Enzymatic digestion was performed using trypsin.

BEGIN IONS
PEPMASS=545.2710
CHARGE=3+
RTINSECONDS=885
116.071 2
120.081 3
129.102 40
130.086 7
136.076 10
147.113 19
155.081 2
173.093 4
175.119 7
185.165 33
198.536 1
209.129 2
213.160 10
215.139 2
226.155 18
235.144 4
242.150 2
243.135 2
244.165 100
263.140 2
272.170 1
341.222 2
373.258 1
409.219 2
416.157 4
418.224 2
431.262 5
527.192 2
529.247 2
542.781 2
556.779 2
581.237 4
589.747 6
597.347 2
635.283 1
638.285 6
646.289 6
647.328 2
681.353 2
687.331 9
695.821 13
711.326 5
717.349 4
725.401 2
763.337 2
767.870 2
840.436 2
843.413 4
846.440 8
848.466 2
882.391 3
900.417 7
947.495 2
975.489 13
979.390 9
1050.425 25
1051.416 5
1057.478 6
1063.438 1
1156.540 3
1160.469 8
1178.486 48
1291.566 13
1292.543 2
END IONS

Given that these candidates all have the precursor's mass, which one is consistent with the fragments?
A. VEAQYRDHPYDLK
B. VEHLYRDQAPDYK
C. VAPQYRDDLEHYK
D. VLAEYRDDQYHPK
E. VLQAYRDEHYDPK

Best fit: E
Per candidate, the matched b and y ions number 2 for A, 3 for B, 2 for C, 6 for D and 10 for E.

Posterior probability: 99%
Fragment matches: y2 = 244.17, y1-H2O = 129.10, a2 = 185.17, y1 = 147.11, y2-H2O = 226.16, b8 = 975.49, b11 2+ = 695.82, imm. Y = 136.08, b2 = 213.16, b7 = 846.44, y1-NH3 = 130.09, y10-H2O 2+ = 638.29, y11 2+ = 711.33, int HYD = 416.16, a8 = 947.50, b3 = 341.22, y12 2+ = 767.87, int LQ = 242.15, b9 2+ = 556.78